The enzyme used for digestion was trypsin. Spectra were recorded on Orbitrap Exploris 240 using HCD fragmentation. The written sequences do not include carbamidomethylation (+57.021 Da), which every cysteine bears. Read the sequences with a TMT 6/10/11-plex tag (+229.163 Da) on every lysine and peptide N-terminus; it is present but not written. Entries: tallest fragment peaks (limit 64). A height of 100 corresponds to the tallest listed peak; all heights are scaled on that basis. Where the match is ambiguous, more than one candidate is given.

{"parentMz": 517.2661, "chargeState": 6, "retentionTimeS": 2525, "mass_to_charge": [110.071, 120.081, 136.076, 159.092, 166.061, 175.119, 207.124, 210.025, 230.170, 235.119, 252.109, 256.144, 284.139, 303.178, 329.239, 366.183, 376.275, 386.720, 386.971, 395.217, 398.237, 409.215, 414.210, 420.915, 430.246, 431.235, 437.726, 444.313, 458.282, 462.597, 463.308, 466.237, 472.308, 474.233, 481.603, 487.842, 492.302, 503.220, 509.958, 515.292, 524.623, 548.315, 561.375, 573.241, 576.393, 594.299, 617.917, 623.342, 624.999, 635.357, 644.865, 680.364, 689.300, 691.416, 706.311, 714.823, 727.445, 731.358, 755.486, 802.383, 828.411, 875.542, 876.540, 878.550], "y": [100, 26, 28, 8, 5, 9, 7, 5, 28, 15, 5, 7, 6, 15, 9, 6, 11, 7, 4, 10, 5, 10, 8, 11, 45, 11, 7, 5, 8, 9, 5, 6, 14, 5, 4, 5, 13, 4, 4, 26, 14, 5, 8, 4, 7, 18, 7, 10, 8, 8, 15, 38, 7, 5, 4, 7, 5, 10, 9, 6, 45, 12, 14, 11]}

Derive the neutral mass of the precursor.
Computed: 3097.553 Da. Method: (m/z − 1.00728) × 6.

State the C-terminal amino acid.
Arginine, i.e. R.

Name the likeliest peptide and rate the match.
1) VYMGHGGKPWVSDFNHPHYQAGR (firm, 99%)

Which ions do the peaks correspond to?
110.071 (imm(H)) | 120.081 (imm(F)) | 136.076 (imm(Y)) | 159.092 (imm(W)) | 175.119 (y1) | 207.124 (internal HP-28) | 230.170 (whole tag) | 235.119 (internal HP) | 252.109 (internal NH) | 256.144 (internal PW-28) | 284.139 (internal PW) | 303.178 (y3) | 329.239 (b1) | 366.183 (y6^2) | 409.215 (b5^2) | 414.210 (y4-17) | 430.246 (b8^3) | 431.235 (y4) | 437.726 (b6^2) | 462.597 (b9^3) | 466.237 (b7^2) | 472.308 (internal GGK) | 492.302 (b2) | 524.623 (b10^3) | 594.299 (y5) | 623.342 (b3) | 624.999 (b13^3) | 644.865 (b8^2) | 680.364 (b4) | 706.311 (y12-17^2) | 714.823 (y12^2) | 731.358 (y6) | 828.411 (y7)

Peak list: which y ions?
y1, y3, y4, y5, y6, y7 and y12.

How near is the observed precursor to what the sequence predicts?
The mass error is +1.0 ppm, as the calculated m/z is 517.2656.

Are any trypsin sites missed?
None.